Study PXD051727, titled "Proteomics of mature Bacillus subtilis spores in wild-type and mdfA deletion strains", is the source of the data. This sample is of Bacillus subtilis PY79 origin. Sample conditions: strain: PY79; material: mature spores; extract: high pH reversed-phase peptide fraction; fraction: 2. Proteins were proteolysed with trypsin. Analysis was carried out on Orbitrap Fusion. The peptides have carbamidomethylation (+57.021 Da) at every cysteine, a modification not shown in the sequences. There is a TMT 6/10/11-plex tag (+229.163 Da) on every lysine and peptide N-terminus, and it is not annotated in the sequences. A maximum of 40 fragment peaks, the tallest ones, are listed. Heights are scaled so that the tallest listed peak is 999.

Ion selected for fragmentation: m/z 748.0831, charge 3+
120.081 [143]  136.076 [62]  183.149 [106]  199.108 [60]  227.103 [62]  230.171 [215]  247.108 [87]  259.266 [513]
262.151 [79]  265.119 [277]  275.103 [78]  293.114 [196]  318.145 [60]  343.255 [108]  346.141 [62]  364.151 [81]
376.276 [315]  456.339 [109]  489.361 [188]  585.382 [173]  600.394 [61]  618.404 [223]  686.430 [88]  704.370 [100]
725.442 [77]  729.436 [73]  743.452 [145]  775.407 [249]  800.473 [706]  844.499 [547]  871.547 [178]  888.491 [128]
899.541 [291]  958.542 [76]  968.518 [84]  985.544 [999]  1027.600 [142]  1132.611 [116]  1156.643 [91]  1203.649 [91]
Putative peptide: LIETGGVQEQNPEELK (confidence 0.99)
Modifications: only the fixed ones
Formula: C92[13C]8H166N22[15N]2O33
Calculated monoisotopic mass: 2241.2258 Da
Error: +0.7 ppm
Matched intensity: 53%
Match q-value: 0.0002
Protein match: Lipoamide acyltransferase component of branched-chain alpha-keto acid dehydrogenase complex (bfmBB, P37942)
Residues: 152-167
Species: Bacillus subtilis
Precursor neutral mass: 2241.227 Da
Order not fixed by the main ion series: P12-E13
Interpreted peaks: 376.276: y1; 489.361: y2; 618.404: y3; 844.499: y5; 958.542: y6; 343.255: b1; 456.339: b2; 585.382: b3; 686.430: b4; 743.452: b5; 800.473: b6; 899.541: b7; 1027.600: b8; 1156.643: b9; 600.394: y3-H2O; 729.436: y4-H2O; 725.442: b5-H2O; 871.547: a7; 199.108: PE-CO internal; 227.103: PE internal; 230.171: tag ion